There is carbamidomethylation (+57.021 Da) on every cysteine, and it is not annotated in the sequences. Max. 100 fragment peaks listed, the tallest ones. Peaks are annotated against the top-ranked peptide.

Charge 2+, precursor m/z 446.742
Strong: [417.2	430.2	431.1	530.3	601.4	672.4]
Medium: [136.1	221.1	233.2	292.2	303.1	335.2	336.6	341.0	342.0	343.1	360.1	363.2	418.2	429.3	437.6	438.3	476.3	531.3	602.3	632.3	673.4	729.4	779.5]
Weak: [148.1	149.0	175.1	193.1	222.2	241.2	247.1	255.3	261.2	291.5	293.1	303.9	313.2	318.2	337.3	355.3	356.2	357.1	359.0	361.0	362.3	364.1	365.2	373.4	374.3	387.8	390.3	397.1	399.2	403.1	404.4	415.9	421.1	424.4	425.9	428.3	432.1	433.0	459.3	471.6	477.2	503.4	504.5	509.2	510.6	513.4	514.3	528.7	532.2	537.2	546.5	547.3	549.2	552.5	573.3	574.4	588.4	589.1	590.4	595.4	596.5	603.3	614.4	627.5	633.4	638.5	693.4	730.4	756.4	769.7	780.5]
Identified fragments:
m/z 303.1: y_2
m/z 417.2: y_3
m/z 530.3: y_4
m/z 601.4: y_5
m/z 672.4: y_6
m/z 729.4: y_7
m/z 221.1: b_2
m/z 292.2: b_3
m/z 363.2: b_4
m/z 476.3: b_5
m/z 573.3: b_6-NH3
m/z 193.1: a_2
m/z 335.2: a_4
m/z 364.1: b_4 iso1
m/z 418.2: y_3 iso1
m/z 477.2: b_5 iso1
m/z 531.3: y_4 iso1
m/z 602.3: y_5 iso1
m/z 673.4: y_6 iso1
m/z 730.4: y_7 iso1
Candidates, best first:
* YGAALNQR (99%)
Mods: none
Chemical formula: C38H61N13O12
Calculated monoisotopic mass: 891.4563 Da
Share of listed intensity explained: 43%
Bond coverage: 6 of 7

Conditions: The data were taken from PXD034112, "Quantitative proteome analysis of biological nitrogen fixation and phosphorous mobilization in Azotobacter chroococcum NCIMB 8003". Sample conditions: organism: Azotobacter chroococcum; strain: NCIMB 8003; material: cells. Enzyme used for proteolysis: trypsin. MS2 spectra: CID, acquired on Orbitrap Fusion. Fragment m/z values are accurate only to about 0.5.